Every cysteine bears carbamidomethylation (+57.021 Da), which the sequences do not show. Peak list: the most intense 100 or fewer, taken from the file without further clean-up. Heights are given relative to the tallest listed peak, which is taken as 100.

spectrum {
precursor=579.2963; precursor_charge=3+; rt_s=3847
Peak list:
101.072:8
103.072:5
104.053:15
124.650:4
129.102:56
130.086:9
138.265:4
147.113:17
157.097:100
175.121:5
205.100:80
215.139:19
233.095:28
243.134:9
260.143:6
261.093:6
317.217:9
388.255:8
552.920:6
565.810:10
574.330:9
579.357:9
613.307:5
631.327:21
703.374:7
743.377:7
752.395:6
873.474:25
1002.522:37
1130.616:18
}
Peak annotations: 205.100 -> a2, 129.102 -> y1-H2O, 1002.522 -> y9, 233.095 -> b2, 873.474 -> y8, 631.327 -> y11++, 215.139 -> int(EL-CO), 1130.616 -> y10, 147.113 -> y1, 104.053 -> M immonium, 565.810 -> y10++, 243.134 -> int(EL), 130.086 -> y1-NH3, 574.330 -> y5, 317.217 -> y3, 388.255 -> y4, 743.377 -> y13-H2O++, 703.374 -> y6, 260.143 -> int(MK), 752.395 -> y13++
Possible identities:
  TMELMKEGLEWAGLK: 99%
Modified residues: none
Molecular formula: C77H126N18O23S2
Theoretical neutral mass: 1734.8685 Da
Cleavages seen: 10 of 14
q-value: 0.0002
Protein match: S-methylmethionine--homocysteine S-methyltransferase BHMT2 (BHMT2, Q9H2M3)
Position in protein: 218-232
Taxon: Homo sapiens
Measured neutral mass: 1734.867 Da
Order taken from the database: T1-M2, E3-L4, G8-L9, G13-L14

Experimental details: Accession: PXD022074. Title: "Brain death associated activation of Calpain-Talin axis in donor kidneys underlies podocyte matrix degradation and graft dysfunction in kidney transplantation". Taxonomy: Homo sapiens. Conditions of this sample: run type: fraction series; material: kidney cortex biopsy, pooled; fraction: gel slice 16. Proteins were digested with trypsin. The peptides were measured on Q Exactive HF.